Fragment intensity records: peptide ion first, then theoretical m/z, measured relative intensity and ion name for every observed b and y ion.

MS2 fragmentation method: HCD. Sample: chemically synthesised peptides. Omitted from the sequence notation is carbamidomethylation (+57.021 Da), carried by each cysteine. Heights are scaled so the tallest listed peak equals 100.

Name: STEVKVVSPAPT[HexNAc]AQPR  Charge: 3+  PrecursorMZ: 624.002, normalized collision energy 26
189.087	9	b2
272.172	20	y2
318.130	35	b3
400.230	6	y3
417.198	59	b4
436.727	20	y6(2+)
464.261	40	b9(2+)
471.267	16	y4
499.779	18	b10(2+)
644.361	96	b6
743.430	100	b7
830.462	97	b8
872.447	59	y6
998.552	78	b10

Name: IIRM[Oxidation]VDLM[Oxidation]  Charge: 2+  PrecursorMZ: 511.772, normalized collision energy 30
166.053	100	y1
227.175	6	b2
279.137	29	y2
372.707	17	b6(2+)
383.277	5	b3
394.164	6	y3
429.249	2	b7(2+)
493.233	2	y4
530.312	5	b4
629.380	14	b5
744.407	85	b6
796.369	21	y6
857.491	48	b7
909.453	8	y7

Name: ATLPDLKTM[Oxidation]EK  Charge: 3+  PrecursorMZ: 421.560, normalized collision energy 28
147.113	2	y1
173.092	9	b2
326.670	1	y5(2+)
383.212	11	y6(2+)
423.191	1	y3
440.726	6	y7(2+)
489.252	100	y8(2+)
524.238	11	y4
545.794	24	y9(2+)
596.318	3	y10(2+)
652.333	8	y5
765.417	10	y6
880.444	9	y7
977.497	12	y8

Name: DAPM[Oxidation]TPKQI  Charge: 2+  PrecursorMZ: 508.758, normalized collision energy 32
132.102	7	y1
187.071	11	b2
260.160	7	y2
284.124	2	b3
388.255	5	y3
415.726	100	y7(2+)
431.159	1	b4
485.308	19	y4
532.207	2	b5
586.356	16	y5
733.391	8	y6
830.444	21	y7
885.413	3	b8

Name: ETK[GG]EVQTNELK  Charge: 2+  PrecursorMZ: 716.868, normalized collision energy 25
147.113	23	y1
231.098	4	b2
260.197	28	y2
389.239	9	y3
473.235	29	b3
503.282	22	y4
601.822	94	y9(2+)
604.330	61	y5
652.346	30	y10(2+)
701.346	13	b5
732.389	94	y6
829.405	7	b6
831.457	86	y7
930.453	3	b7
960.500	100	y8
1044.496	2	b8
1173.538	7	b9
1202.638	12	y9
1286.622	6	b10

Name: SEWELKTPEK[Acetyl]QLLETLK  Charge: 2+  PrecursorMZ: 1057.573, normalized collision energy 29
147.113	9	y1
217.082	5	b2
260.197	13	y2
361.245	20	y3
403.161	30	b3
490.287	21	y4
532.204	80	b4
603.371	12	y5
645.288	33	b5
671.385	3	y11(2+)
699.849	11	b11(2+)
716.455	9	y6
735.432	10	y12(2+)
756.391	10	b12(2+)
773.383	5	b6
791.974	11	y13(2+)
844.514	9	y7
874.430	60	b7
949.535	11	y15(2+)
1014.619	12	y8
1240.715	100	y10
1341.762	69	y11
1469.857	29	y12
1582.941	5	y13